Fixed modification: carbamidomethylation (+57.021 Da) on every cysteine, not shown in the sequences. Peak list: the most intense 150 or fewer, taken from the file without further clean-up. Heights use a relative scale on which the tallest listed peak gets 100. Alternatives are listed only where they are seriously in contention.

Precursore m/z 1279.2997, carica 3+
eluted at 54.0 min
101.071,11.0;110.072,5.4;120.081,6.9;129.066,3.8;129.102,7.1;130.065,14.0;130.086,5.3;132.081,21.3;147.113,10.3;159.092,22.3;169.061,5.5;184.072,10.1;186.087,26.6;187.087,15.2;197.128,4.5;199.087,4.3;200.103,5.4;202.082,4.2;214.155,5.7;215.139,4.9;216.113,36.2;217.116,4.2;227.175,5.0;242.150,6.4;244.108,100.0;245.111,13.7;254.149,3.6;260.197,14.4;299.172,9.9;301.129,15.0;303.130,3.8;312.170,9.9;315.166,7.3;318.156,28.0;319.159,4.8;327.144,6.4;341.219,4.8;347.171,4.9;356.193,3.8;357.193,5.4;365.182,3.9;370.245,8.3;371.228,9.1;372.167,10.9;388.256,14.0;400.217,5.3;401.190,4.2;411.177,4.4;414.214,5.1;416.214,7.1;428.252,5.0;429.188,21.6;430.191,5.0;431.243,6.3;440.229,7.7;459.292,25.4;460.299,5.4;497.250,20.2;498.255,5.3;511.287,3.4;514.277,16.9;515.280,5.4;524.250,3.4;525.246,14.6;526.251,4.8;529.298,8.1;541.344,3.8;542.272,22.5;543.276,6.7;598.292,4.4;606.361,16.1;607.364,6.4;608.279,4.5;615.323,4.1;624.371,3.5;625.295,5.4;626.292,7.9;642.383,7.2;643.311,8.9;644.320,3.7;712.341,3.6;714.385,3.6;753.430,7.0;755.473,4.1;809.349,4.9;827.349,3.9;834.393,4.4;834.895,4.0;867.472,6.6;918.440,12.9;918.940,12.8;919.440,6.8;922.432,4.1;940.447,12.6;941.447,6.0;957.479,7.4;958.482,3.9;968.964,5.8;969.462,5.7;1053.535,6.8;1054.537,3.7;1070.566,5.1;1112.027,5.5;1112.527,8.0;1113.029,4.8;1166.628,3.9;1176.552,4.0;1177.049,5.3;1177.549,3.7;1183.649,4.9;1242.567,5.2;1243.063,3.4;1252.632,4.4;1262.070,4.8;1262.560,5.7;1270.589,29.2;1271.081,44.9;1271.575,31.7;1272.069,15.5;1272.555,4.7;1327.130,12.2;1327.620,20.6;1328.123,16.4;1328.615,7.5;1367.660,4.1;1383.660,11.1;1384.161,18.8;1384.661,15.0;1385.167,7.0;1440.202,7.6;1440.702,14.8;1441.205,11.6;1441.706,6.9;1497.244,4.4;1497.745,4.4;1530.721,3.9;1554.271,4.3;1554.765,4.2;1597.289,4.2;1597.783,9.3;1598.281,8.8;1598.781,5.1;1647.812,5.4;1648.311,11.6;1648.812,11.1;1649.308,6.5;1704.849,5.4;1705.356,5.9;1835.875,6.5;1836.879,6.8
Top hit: GWGQLTSNLLLIGM[+15.9949]EGNVTPAHYDEQQNFFAQIK
ID confidence: high, 99%
Modifications: oxidation on M14; Molecular formula: C172H259N45O53S; Calculated mass: 3834.8676 Da; Mass error: +2.5 ppm; Explained intensity: 76%; Species: Homo sapiens; Measured neutral mass: 3834.877 Da; Order taken from the database: G1-W2, S7-L9, G13-V18, P20-A21, E25-Q27
Peak annotations:
147.11 y(1)
260.20 y(2)
388.26 y(3)
459.29 y(4)
606.36 y(5)
753.43 y(6)
867.47 y(7)
1252.63 y(10)
1367.66 y(11)
1530.72 y(12)
834.39 y(13)^2+
1835.88 y(15)
918.44 y(15)^2+
968.96 y(16)^2+
1270.59 y(22)^2+
1327.13 y(23)^2+
1383.66 y(24)^2+
1440.20 y(25)^2+
1597.29 y(28)^2+
1647.81 y(29)^2+
244.11 b(2)
301.13 b(3)
429.19 b(4)
542.27 b(5)
957.48 b(9)
1070.57 b(10)
1183.65 b(11)
129.10 y(1)-18
130.09 y(1)-17
370.25 y(3)-18
371.23 y(3)-17
1262.07 y(22)-17^2+
411.18 b(4)-18
525.25 b(5)-17
626.29 b(6)-17
712.34 b(7)-18
940.45 b(9)-17
1053.54 b(10)-17
1166.63 b(11)-17
216.11 a(2)
401.19 a(4)
514.28 a(5)
184.07 internal SN-18
186.09 internal GQ
197.13 internal LT-18
200.10 internal AQ
202.08 internal SN
214.16 internal QL-28
215.14 internal LT
227.18 internal LL
242.15 internal QL
299.17 internal GQL
303.13 internal TSN
315.17 internal SNL
341.22 internal NLL
347.17 internal FAQ
372.17 internal WGQ
400.22 internal GQLT
416.21 internal LTSN
428.25 internal SNLL
101.07 immonium Q
110.07 immonium H
120.08 immonium F
159.09 immonium W
217.12 a(2) 13C
245.11 b(2) 13C
430.19 b(4) 13C
460.30 y(4) 13C
515.28 a(5) 13C
526.25 b(5)-17 13C
543.28 b(5) 13C
607.36 y(5) 13C
834.90 y(13)^2+ 13C
918.94 y(15)^2+ 13C
919.44 y(15)^2+ 13C2
941.45 b(9)-17 13C
958.48 b(9) 13C
969.46 y(16)^2+ 13C
1054.54 b(10)-17 13C
1271.08 y(22)^2+ 13C
1271.58 y(22)^2+ 13C2
1272.07 y(22)^2+ 13C3
1327.62 y(23)^2+ 13C
1328.12 y(23)^2+ 13C2
1328.62 y(23)^2+ 13C3
1384.16 y(24)^2+ 13C
1384.66 y(24)^2+ 13C2
1385.17 y(24)^2+ 13C3
1440.70 y(25)^2+ 13C
1441.21 y(25)^2+ 13C2
1441.71 y(25)^2+ 13C3
1597.78 y(28)^2+ 13C
1598.28 y(28)^2+ 13C2
1598.78 y(28)^2+ 13C3
1648.31 y(29)^2+ 13C
1648.81 y(29)^2+ 13C2
1649.31 y(29)^2+ 13C3
1836.88 y(15) 13C

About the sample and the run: Source organism: Homo sapiens. Sample conditions: strain: HEK293T; medium: DMEM with 10% fetal calf serum and 2 mM glutamine; method: Q Exactive, HCD, label-free. The proteins underwent trypsin digestion. Fragmented using HCD.